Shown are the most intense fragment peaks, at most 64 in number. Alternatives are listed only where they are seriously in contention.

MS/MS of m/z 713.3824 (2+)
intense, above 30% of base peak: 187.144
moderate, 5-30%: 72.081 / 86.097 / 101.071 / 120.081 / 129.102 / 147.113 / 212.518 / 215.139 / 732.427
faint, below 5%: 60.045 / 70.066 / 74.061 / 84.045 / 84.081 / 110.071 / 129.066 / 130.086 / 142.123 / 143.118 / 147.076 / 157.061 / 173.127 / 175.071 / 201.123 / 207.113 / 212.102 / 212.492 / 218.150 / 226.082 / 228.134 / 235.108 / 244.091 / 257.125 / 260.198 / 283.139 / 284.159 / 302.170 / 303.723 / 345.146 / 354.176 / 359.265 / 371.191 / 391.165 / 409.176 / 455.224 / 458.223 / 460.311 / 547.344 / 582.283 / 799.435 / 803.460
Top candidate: TISSSFAGQSTVIK
Probability: 99%
Not ruled out: -
PTMs: none | Share of listed intensity explained: 83% | Bonds covered: 9 of 13 | Observed mass: 1424.750 Da | Residues whose order the peaks leave open: T1-I2, S4-F6, G8-Q9
Explained peaks:
imm(S) 60.045
imm(V) 72.081
a1 74.061
imm(Q-17) 84.045
imm(K-17) 84.081
imm(L/I) 86.097
imm(Q) 101.071
imm(F) 120.081
int. AG 129.066
y1-18 129.102
y1-17 130.086
int. SS-28 147.076
y1 147.113
int. SS-18 157.061
int. IS-28 173.127
int. SS 175.071
a2 187.144
int. IS 201.123
int. SF-28 207.113
b2 215.139
int. SF 235.108
int. AGQ 257.125
y2 260.198
b3-18 284.159
b3 302.170
y3 359.265
b4-18 371.191
b5-18 458.223
y4 460.311
y5 547.344
y7 732.427
y8 803.460

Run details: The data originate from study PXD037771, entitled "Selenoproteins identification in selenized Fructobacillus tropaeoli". Source organism: Fructobacillus tropaeoli. The enzyme used for digestion was trypsin. Precursors were fragmented using HCD; instrument: Q Exactive HF.